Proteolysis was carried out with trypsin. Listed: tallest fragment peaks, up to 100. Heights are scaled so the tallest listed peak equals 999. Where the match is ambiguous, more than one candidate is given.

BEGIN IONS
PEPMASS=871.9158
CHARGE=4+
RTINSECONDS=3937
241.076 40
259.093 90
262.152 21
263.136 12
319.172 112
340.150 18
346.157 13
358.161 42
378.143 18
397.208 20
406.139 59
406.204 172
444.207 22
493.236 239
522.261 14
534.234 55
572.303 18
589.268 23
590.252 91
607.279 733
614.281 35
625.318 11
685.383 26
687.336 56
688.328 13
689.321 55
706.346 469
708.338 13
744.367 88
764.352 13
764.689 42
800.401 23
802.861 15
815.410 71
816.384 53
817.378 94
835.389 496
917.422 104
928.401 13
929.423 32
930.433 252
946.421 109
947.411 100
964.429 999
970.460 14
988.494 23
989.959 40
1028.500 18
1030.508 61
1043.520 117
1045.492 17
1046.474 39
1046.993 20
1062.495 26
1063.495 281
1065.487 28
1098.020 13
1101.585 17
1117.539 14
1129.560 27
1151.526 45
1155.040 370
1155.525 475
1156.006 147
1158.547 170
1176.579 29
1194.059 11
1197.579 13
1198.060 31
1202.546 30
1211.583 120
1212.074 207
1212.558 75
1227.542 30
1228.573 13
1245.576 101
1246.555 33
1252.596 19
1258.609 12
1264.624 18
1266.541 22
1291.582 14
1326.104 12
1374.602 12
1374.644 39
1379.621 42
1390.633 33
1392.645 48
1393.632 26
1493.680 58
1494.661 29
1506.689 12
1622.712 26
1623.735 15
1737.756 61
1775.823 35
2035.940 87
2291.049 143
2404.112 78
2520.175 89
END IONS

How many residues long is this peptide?
It contains 33 residues.

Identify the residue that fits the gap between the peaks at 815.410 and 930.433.
Gap: 115.023 | Match: aspartate (D) | Residue mass: 115.027

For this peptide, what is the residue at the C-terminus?
Residue: arginine (R).

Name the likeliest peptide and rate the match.
STGC(cam)KPIADIDSFTEDKLGSADLVEEVNSSGSR
Assignment confidence: confident, 99%
Other possibilities: nothing close

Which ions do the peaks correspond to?
964.429: y9
607.279: y6
835.389: y8
1155.525: y22-NH3^2
706.346: y7
1155.040: b22^2
1063.495: y10
930.433: b9
493.236: y5
1212.074: b23^2 iso1
406.204: y4
1158.547: b11
2291.049: b22-H2O
1211.583: b23^2
1043.520: b10
319.172: y3
946.421: y9-H2O
1245.576: b12
947.411: y9-NH3
817.378: y8-H2O
590.252: y6-NH3
259.093: int EE
744.367: b7
2035.940: b19
2404.112: b23-H2O
1212.558: y23-H2O^2
815.410: b8
1737.756: b16
406.139: b4
1493.680: b14
689.321: y7-NH3
534.234: b5
1392.645: b13
358.161: int VEE
989.959: b18^2
1374.644: b13-H2O
1046.474: y10-NH3
614.281: b12-H2O^2
1176.579: y11
1622.712: b15
589.268: y6-H2O
262.152: y2
397.208: int PIAD
1046.993: y20^2
1252.596: b24-NH3^2
378.143: a4
340.150: int VEE-H2O
1045.492: y10-H2O
802.861: b15-H2O^2
522.261: b10^2
688.328: y7-H2O
708.338: b20^3
346.157: int GC(cam)K
1506.689: y15
625.318: int PIADID

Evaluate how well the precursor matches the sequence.
Calculated m/z 871.9151 implies an error of +0.8 ppm.

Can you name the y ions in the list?
y2, y3, y4, y5, y6, y7, y8, y9, y10, y11, y15 and y20.